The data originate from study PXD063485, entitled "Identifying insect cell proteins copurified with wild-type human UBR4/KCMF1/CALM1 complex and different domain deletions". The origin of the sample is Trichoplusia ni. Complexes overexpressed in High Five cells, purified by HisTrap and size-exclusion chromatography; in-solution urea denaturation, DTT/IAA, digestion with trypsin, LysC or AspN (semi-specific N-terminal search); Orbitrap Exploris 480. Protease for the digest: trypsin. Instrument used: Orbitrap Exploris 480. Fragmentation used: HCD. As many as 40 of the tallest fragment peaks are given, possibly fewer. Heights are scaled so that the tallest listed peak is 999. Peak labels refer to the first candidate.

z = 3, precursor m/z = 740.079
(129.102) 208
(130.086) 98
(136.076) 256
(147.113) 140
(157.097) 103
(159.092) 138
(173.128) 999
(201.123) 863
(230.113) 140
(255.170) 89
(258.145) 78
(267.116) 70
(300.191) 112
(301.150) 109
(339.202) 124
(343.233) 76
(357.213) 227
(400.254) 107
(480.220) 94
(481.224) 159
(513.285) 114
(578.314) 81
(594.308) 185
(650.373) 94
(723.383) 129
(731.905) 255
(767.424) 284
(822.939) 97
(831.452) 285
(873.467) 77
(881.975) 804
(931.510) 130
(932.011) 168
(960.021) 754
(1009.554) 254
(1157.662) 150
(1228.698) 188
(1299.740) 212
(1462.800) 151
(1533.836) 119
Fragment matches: 147.113 y1 +K, 343.233 y3 +PV, 400.254 y4 +G, 1157.662 y11, 1228.698 y12 +A, 1299.740 y13 +A, 650.373 y13++, 1462.800 y14 +Y, 731.905 y14++, 1533.836 y15 +A, 767.424 y15++, 831.452 y16++ +Q, 881.975 y17++ +T, 931.510 y18++ +V, 960.021 y19++ +G, 1009.554 y20++ +V, 201.123 b2 +SL, 300.191 b3 +V, 357.213 b4 +G, 129.102 y1-H2O, 130.086 y1-NH3, 723.383 y14-NH3++, 822.939 y16-NH3++, 873.467 y17-NH3++, 339.202 b4-H2O, 173.128 a2, 157.097 VG internal, 230.113 TQ internal, 258.145 GVT internal, 301.150 TQA internal, 136.076 imm(Y), 932.011 y18++ isotope
Candidates:
1. SLVGVTQAYAASVLRNTSGPVK | near certain, 99%
Calculated monoisotopic mass: 2217.2117 Da
Intensity explained: 89%
Cleavages seen: 13 of 21
Species: Trichoplusia ni